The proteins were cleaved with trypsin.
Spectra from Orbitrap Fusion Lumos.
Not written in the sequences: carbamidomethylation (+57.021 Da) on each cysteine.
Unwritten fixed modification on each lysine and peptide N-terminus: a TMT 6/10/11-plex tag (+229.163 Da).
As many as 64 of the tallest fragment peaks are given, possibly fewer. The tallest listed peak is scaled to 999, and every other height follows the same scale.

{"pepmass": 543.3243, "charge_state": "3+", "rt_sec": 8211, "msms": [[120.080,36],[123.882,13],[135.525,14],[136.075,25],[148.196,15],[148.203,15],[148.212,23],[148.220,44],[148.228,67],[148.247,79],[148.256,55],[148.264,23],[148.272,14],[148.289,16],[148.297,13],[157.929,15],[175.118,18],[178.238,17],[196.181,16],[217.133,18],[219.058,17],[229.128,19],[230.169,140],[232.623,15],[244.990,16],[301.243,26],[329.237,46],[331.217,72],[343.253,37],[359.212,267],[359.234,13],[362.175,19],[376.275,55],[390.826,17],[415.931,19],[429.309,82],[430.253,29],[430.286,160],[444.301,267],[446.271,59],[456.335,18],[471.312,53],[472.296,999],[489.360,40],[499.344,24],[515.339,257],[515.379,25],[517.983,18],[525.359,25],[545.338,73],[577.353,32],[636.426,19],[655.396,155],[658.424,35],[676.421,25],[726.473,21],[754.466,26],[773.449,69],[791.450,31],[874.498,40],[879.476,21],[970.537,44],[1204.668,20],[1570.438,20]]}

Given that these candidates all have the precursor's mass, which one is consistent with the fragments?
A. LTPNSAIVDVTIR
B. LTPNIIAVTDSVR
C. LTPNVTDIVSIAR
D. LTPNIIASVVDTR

Best fit: C
Matched b and y ions: 4 for A, 4 for B, 12 for C and 4 for D.

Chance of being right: 99%
Peak identities: 175.118: y1, 229.128: y2-NH3, 230.169: cleaved tag, 343.253: b1, 359.234: y3, 444.301: b2, 446.271: y4, 545.338: y5, 655.396: b4, 658.424: y6, 726.473: a5, 754.466: b5, 773.449: y7, 874.498: y8, 970.537: b7